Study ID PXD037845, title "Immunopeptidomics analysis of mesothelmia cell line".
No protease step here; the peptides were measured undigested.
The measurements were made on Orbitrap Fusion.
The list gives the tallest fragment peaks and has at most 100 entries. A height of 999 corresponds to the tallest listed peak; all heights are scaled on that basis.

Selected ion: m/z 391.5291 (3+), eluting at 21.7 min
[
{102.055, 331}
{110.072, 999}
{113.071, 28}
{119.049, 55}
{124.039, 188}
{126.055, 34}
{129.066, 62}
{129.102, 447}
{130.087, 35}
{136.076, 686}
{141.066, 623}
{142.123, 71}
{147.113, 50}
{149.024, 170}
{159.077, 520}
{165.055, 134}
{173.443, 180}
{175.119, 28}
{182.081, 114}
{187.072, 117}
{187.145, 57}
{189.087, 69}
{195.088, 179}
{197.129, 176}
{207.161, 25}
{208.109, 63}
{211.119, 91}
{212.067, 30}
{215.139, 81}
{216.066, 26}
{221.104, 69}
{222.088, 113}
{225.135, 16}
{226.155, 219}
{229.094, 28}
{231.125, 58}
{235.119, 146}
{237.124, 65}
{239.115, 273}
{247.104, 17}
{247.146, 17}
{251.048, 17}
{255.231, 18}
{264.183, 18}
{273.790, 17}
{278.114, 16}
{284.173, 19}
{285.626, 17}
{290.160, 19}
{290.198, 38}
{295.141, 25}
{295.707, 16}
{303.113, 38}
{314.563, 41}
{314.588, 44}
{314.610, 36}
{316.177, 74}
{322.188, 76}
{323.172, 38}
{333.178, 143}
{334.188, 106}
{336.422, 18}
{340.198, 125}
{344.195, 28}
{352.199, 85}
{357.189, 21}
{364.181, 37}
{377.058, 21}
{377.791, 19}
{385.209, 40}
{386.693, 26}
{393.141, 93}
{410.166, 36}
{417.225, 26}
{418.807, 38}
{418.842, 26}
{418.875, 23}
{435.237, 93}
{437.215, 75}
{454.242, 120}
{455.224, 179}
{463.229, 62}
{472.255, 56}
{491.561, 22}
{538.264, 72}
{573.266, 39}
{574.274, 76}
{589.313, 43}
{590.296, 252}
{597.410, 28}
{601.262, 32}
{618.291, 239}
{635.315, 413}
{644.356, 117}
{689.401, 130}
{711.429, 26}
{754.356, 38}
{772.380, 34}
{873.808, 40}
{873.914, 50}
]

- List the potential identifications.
  GEITHPKNNY, 0.99

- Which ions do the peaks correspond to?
  imm. E 102.055
imm. H 110.072
imm. Y 136.076
a2 159.077
y1 182.081
b2 187.072
y2-H2O 278.114
int. ITH-H2O 334.188
int. PKN 340.198
int. ITH 352.199
int. KNN 357.189
y6^2 386.693
y3-NH3 393.141
y3 410.166
y7^2 437.215
int. PKNN 454.242
b5 538.264
y5-NH3 618.291
b6 635.315
y6 772.380

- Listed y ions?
  y1, y3, y6 and y7.

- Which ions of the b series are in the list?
  b2, b5 and b6.

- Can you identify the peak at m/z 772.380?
  The signal at m/z 772.380 corresponds to y6, namely the last 6 residues (HPKNNY), charge 1+.

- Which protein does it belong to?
  SPATS2-like protein (SPATS2L, Q9NUQ6), residues 352 to 361.